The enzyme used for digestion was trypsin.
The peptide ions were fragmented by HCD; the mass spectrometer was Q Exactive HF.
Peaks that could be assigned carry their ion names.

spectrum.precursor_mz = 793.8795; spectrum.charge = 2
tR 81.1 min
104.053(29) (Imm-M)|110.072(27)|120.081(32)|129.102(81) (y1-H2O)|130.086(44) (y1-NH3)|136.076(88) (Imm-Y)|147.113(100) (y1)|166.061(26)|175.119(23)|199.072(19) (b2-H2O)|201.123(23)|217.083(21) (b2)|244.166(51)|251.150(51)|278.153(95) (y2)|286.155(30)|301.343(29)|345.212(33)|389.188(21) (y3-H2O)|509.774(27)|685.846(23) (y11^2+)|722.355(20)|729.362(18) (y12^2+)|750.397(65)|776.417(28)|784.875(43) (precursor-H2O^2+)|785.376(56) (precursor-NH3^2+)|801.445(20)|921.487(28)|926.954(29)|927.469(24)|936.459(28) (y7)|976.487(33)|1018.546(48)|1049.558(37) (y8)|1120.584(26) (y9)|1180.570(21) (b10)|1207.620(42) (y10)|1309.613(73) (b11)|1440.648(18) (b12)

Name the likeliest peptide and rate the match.
ESYSALMRELEMK (0.99)